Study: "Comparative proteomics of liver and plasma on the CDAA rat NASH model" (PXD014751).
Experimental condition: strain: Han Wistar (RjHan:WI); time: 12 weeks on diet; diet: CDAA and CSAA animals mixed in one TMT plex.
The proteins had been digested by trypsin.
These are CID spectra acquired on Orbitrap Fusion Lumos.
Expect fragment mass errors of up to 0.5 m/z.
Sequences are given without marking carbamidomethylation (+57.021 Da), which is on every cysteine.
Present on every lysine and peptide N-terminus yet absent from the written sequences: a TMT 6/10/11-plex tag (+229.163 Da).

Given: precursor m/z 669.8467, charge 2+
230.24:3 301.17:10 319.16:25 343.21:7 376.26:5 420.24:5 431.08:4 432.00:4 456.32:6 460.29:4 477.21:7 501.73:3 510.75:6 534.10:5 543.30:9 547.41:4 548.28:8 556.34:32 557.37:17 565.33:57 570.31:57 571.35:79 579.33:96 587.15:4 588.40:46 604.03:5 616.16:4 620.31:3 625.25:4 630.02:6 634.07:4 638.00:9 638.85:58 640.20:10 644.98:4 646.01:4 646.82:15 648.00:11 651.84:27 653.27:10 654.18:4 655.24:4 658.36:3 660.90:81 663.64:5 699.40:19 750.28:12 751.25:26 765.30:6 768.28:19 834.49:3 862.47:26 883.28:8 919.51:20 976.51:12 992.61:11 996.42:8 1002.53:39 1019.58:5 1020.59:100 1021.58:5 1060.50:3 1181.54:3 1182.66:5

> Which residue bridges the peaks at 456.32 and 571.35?
Gap: 115.03 | Match: aspartate (D) | Residue mass: 115.03

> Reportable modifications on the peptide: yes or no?
None.

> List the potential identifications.
#1 LIDQYGTHY (confidence 99%)

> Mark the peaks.
319.16 y2 +HY, 420.24 y3 +T, 477.21 y4 +G, 640.20 y5 +Y, 768.28 y6 +Q, 883.28 y7 +D, 996.42 y8 +I, 343.21 b1 +L, 456.32 b2 +I, 571.35 b3 +D, 699.40 b4 +Q, 862.47 b5 +Y, 919.51 b6 +G, 1020.59 b7 +T, 579.33 b8++ +H, 301.17 y2-H2O, 750.28 y6-H2O, 751.25 y6-NH3, 1002.53 b7-H2O, 543.30 a3, 834.49 a5, 660.90 precursor-H2O++, 1021.58 b7 M+1

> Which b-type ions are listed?
b1, b2, b3, b4, b5, b6, b7 and b8.

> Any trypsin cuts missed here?
No.

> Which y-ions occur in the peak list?
y2, y3, y4, y5, y6, y7 and y8.